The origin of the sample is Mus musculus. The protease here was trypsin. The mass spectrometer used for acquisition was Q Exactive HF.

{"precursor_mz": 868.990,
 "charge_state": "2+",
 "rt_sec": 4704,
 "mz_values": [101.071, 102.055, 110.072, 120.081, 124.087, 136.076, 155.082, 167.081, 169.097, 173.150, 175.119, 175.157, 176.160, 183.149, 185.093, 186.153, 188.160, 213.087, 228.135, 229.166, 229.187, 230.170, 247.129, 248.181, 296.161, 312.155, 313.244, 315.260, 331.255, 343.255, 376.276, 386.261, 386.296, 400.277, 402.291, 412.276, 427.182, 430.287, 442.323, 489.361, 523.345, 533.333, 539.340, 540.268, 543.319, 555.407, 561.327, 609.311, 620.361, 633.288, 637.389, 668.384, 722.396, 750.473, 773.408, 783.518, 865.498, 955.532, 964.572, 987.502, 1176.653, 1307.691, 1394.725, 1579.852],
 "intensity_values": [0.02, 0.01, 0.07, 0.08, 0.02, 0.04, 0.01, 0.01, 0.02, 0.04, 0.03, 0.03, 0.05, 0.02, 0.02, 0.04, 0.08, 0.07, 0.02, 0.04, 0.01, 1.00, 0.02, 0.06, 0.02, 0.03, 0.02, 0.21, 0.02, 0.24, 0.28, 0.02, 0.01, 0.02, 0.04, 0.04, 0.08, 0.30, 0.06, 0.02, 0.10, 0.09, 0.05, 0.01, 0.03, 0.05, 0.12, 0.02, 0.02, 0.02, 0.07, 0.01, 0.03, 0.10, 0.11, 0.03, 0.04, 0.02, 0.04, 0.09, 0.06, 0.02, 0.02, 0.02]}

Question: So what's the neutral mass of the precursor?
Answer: Take the m/z, subtract 1.00728, multiply what remains by 2, and you get 1735.965 Da.

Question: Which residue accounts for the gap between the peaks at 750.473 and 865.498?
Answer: That is a gap of 115.025, so it matches aspartate (D) (residue mass 115.027).

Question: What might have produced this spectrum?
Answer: [+229.1629]-ISMPDVDLNFK[+229.1629] 99%

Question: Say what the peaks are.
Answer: 120.081: immonium F, 185.093: int PD-CO, 213.087: int PD, 228.135: int LN, 230.170: whole tag, 312.155: int PDV, 315.260: a1, 343.255: b1, 376.276: y1, 402.291: a2, 412.276: b2-H2O, 427.182: int PDVD, 430.287: b2, 523.345: y2, 533.333: a3, 540.268: int PDVDL, 543.319: b3-H2O, 561.327: b3, 620.361: y3-NH3, 637.389: y3, 750.473: y4, 773.408: b5, 865.498: y5, 964.572: y6, 987.502: b7, 1176.653: y8, 1307.691: y9, 1394.725: y10
Probable second peptide in the scan: [+229.1629]-IVLLDSSLEYK[+229.1629], 2+, precursor 869.53. Ions: 442.323: b2, 539.340: y2, 555.407: b3, 668.384: y3, 783.518: b5, 955.532: y6